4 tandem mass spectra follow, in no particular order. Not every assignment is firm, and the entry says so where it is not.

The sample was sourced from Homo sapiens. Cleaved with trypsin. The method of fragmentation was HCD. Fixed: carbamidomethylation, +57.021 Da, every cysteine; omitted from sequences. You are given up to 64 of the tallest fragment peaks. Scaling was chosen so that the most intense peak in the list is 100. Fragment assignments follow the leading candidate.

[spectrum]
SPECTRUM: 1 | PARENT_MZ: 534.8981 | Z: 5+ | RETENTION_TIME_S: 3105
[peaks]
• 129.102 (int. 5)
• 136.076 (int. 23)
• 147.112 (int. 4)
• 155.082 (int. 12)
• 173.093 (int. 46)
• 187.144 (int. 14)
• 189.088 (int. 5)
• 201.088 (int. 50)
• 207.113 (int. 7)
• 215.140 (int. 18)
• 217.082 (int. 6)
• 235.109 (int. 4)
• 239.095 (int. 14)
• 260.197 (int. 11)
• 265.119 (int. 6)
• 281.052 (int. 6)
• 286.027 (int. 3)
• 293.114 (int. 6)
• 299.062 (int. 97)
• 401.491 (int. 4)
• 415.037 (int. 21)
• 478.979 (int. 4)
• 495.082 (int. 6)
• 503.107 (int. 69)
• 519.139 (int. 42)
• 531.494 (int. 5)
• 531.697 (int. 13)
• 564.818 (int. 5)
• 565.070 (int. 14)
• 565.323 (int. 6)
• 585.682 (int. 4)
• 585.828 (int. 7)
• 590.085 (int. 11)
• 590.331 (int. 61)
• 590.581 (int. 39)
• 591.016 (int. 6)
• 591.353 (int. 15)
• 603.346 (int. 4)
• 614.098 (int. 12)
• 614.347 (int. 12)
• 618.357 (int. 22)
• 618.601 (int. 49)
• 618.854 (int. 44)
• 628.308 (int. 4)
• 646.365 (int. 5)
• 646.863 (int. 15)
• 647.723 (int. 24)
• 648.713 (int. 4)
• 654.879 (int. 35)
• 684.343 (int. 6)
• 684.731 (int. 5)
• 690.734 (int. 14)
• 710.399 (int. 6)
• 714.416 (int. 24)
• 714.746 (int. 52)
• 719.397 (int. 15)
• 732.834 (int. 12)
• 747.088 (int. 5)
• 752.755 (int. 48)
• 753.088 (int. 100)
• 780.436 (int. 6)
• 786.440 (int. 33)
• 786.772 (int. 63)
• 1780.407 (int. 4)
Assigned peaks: {"129.102": "y1-H2O", "147.112": "y1", "173.093": "a2", "201.088": "b2", "260.197": "y2", "531.494": "prec-NH3^5", "531.697": "prec-NH3^5+i", "591.016": "y15^3", "647.723": "y17^3", "690.734": "y18^3", "714.416": "y19^3", "714.746": "y19^3+i", "752.755": "y20^3", "753.088": "y20^3+i", "786.440": "y21^3", "786.772": "y21^3+i"}
Interpretation: AEITDAEGLGLKLEDRETVIKELK
Reliability: 90%
Modifications: none
Theoretical neutral mass: 2669.4487 Da
Precursor error: +2.0 ppm
Share of listed intensity explained: 39%
Order not shown by the fragments: A1-E2, G8-L9, G10-E22

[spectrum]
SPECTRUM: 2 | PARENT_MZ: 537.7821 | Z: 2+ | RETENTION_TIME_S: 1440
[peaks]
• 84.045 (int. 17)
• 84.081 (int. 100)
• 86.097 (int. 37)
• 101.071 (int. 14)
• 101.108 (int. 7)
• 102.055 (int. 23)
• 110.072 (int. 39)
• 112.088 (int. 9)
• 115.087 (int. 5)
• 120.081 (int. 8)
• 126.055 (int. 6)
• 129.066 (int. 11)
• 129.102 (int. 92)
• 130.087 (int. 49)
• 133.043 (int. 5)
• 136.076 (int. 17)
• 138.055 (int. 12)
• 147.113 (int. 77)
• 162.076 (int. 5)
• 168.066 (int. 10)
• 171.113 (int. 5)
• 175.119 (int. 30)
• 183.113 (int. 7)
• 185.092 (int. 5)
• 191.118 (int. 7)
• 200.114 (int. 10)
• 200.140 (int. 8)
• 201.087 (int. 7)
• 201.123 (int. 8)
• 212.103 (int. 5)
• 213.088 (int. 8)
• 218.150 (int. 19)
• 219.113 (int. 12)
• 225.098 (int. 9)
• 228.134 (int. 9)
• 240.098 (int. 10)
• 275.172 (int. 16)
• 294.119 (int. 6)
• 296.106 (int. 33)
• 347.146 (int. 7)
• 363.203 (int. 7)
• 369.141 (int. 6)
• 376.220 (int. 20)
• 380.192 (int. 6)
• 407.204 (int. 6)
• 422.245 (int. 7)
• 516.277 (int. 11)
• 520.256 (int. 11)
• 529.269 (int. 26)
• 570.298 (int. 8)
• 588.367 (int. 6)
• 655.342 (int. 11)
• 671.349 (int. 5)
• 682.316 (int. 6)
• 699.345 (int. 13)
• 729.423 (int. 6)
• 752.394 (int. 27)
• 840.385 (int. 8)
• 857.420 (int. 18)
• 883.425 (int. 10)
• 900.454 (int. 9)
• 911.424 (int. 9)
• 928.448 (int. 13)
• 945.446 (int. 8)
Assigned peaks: {"84.045": "imm. E-H2O", "84.081": "imm. K-NH3", "86.097": "imm. L/I", "101.071": "imm. Q", "101.108": "imm. K", "102.055": "imm. E", "112.088": "imm. R-NH3", "129.102": "y1-H2O", "130.087": "y1-NH3", "147.113": "y1", "200.114": "b1", "200.140": "y2-H2O", "201.123": "y2-NH3", "218.150": "y2", "275.172": "y3", "376.220": "y4", "529.269": "prec-NH3^2", "570.298": "b4", "671.349": "a5", "682.316": "b5-NH3", "699.345": "b5", "840.385": "b7-NH3", "857.420": "b7", "900.454": "a8", "911.424": "b8-NH3", "928.448": "b8"}
Interpretation: [+43.0058]-RLQEETGAK
Reliability: 99%
Modifications: carbamylation on the N-terminus
Theoretical neutral mass: 1073.5465 Da
Precursor error: +2.9 ppm
Share of listed intensity explained: 61%
Order not shown by the fragments: L2-E4

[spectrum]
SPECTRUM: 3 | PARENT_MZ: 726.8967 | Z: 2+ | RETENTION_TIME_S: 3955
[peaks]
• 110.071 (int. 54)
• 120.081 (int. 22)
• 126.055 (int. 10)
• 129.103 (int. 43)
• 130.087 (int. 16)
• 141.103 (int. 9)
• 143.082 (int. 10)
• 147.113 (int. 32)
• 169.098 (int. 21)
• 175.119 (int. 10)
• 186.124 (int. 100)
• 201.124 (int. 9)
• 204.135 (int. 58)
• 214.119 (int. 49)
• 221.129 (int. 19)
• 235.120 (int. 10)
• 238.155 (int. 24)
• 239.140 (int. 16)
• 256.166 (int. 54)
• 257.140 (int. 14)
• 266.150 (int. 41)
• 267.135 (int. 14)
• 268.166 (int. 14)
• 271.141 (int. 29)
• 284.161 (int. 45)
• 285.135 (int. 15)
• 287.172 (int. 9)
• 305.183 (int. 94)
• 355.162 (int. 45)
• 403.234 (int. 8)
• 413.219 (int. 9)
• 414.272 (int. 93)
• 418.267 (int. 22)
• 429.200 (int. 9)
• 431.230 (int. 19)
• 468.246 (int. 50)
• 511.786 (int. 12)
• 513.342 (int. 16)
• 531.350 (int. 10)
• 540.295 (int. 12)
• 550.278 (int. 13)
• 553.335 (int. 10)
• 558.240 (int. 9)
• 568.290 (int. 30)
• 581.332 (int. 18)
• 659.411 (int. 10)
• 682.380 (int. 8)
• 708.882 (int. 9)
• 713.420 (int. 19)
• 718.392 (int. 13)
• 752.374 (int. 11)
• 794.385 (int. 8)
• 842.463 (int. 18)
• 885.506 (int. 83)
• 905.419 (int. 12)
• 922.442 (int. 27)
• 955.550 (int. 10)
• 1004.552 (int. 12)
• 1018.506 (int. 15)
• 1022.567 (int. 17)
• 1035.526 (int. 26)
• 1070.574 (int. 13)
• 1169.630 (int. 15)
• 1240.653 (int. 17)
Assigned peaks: {"110.071": "imm. H", "120.081": "imm. F", "129.103": "y1-H2O", "130.087": "y1-NH3", "143.082": "a1", "147.113": "y1", "186.124": "y2-H2O", "204.135": "y2", "235.120": "int(HP)", "256.166": "a2", "257.140": "int(FH-CO)", "266.150": "b2-H2O", "267.135": "b2-NH3", "284.161": "b2", "285.135": "int(FH)", "287.172": "y3-H2O", "305.183": "y3", "355.162": "int(PEQ)", "403.234": "a3", "413.219": "b3-H2O", "418.267": "y4", "431.230": "b3", "468.246": "int(PEQL)", "511.786": "y9^2", "513.342": "y5-H2O", "531.350": "y5", "540.295": "a4", "550.278": "b4-H2O", "568.290": "b4", "581.332": "int(PEQLI)", "659.411": "y6", "682.380": "int(PEQLIT)", "794.385": "b6", "885.506": "y8", "905.419": "b7-NH3", "922.442": "b7", "1004.552": "y9-H2O", "1018.506": "b8-NH3", "1022.567": "y9", "1035.526": "b8", "1169.630": "y10"}
Interpretation: [+42.0106]-QLFHPEQLITGK
Reliability: 65%
Alternative assignments: [+42.0106]-QIFHPEQLITGK, 35%
The sequence fits with Ile and with Leu.

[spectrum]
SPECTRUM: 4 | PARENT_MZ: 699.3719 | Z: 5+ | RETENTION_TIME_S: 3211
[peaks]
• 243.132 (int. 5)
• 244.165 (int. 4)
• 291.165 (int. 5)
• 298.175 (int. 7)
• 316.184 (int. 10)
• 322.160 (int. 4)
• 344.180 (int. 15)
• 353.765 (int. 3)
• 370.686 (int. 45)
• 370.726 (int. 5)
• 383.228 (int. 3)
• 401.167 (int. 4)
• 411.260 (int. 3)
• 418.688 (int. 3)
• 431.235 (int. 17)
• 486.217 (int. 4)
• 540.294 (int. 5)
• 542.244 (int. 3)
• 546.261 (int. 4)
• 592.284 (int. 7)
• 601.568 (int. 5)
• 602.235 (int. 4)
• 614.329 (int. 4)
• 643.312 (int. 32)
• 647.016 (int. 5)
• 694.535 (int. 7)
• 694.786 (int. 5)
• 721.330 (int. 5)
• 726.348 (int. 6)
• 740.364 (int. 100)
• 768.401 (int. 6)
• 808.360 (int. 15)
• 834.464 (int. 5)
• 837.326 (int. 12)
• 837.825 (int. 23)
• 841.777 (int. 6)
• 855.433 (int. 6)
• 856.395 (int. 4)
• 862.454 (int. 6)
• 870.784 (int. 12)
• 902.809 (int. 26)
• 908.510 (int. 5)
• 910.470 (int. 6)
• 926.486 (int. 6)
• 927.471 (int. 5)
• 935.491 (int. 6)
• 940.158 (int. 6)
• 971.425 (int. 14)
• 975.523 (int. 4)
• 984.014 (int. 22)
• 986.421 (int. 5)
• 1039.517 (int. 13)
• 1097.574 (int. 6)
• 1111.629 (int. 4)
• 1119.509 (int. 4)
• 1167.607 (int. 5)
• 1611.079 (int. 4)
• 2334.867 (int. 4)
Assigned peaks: {"243.132": "int(LE)", "298.175": "b3-H2O", "316.184": "b3", "322.160": "y5^2", "344.180": "int(TLE)", "370.686": "y6^2", "401.167": "int(PSDT)", "411.260": "b4-H2O", "431.235": "y3", "546.261": "y4", "643.312": "y5", "740.364": "y6", "902.809": "y24^3", "910.470": "y8", "1039.517": "y9", "1167.607": "y10"}
Interpretation: TITLEVEPSDTIENVKAKIQDKEGIPPDQQR picked at isotope +1
Reliability: 55%
Alternative assignments: TITLEVEPSDTIENVKAKIQ[+0.9840]DKEGIPPDQQR, 25%; TITLEVEPSDTIEN[+0.9840]VKAKIQDKEGIPPDQQR, 5%